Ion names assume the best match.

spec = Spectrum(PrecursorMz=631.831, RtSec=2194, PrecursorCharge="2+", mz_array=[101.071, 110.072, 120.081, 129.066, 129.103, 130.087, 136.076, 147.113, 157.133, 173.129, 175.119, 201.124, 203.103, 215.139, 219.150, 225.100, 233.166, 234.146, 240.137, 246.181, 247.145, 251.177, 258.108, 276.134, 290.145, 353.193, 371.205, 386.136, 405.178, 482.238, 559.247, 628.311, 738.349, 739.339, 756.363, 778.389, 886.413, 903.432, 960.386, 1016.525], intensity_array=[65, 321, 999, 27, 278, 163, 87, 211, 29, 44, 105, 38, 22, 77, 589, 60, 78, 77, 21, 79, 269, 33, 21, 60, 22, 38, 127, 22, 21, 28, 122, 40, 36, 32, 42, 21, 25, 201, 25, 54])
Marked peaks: 101.071 imm(Q), 110.072 imm(H), 120.081 imm(F), 129.103 y(1)-H2O, 130.087 y(1)-NH3, 147.113 y(1), 219.150 a(2), 225.100 int. HS, 234.146 y(2), 247.145 b(2), 258.108 int. QE, 276.134 int. FQ, 353.193 y(3)-H2O, 371.205 y(3), 405.178 int. FQE, 482.238 y(4)-NH3, 628.311 y(5), 738.349 y(6)-H2O, 739.339 y(6)-NH3, 756.363 y(6), 886.413 y(7)-NH3, 903.432 y(7), 1016.525 y(8)
Call: FVIFQEQHSK
Estimated confidence: firm, 99%
Other possibilities: none
Calculated monoisotopic mass: 1261.6455 Da
From protein: Glycosyl hydrolase family 13 catalytic domain-containing protein (HMPREF9195_02376, A0AA87NNQ5)
Observed mass: 1261.647 Da
Order not shown by the fragments: F1-V2, E6-Q7

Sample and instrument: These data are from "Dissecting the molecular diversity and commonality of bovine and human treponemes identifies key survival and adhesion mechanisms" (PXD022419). Sample details: material: cell pellet. Cleaved with trypsin. Run on Q Exactive.